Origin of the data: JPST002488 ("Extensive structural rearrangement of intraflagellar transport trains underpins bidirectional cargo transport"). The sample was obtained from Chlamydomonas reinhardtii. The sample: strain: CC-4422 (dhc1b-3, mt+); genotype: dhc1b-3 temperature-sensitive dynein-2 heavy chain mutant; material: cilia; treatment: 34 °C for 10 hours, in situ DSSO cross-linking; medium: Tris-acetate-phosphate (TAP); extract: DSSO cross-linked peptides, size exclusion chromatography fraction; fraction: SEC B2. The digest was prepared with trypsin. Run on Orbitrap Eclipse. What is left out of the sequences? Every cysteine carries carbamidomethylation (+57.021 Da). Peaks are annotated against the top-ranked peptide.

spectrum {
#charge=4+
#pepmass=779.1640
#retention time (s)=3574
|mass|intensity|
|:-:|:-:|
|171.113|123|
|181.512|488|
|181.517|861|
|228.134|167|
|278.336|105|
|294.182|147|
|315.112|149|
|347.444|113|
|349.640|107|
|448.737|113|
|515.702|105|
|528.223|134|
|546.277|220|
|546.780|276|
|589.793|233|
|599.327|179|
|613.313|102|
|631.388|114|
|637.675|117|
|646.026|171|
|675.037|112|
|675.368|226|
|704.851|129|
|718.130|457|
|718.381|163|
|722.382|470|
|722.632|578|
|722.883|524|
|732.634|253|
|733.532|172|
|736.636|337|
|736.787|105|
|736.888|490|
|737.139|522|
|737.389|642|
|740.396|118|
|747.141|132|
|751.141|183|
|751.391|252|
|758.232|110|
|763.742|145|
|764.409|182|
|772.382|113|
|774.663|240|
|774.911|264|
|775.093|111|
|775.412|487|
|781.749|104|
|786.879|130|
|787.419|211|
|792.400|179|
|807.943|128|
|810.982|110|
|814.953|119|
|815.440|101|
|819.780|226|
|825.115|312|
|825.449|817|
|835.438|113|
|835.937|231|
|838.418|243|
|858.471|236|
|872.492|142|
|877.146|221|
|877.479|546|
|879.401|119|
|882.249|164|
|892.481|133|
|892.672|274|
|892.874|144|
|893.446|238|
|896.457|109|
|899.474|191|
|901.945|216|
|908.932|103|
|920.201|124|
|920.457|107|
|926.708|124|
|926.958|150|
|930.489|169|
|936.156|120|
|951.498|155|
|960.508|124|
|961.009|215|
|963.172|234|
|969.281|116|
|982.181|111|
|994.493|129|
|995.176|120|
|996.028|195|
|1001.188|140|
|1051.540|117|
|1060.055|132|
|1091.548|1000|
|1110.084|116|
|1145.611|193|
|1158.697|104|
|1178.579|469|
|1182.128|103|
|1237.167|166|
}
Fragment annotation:
mz,ion
171.113,b2
228.134,b3
315.112,internal GPC
546.277,y10++
546.780,y10++ isotope
589.793,y11++
646.026,b20+++
675.037,b21+++
675.368,b21+++ isotope
722.382,y28++++
722.632,y28++++ isotope
722.883,b15++
736.636,y29++++
736.888,y29++++ isotope
737.139,y29++++ 2nd isotope
737.389,y29++++ 3rd isotope
763.742,y22+++
774.663,precursor-H2O++++
774.911,precursor-NH3++++
787.419,y23+++
792.400,y7
807.943,b17++
825.115,y24+++
825.449,y24+++ isotope
835.438,y16++
877.146,y26+++
877.479,y26+++ isotope
893.446,y8
896.457,b10
930.489,y27+++
951.498,y18-H2O++
960.508,y18++
961.009,y18++ isotope
994.493,y9
996.028,y19++
1051.540,y20-NH3++
1060.055,y20++
1091.548,y10
1178.579,y11
1237.167,y24++
Peptide call: LGGPCGVLAAVQAHILGALHSPTTGFNTTPR
Conf.: 0.99
PTMs: only the fixed ones
Chemical formula: C137H221N41O40S
Mass error: +0.9 ppm
Explained intensity: 53%
Bond coverage: 18 of 30
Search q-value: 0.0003
Observed mass: 3112.627 Da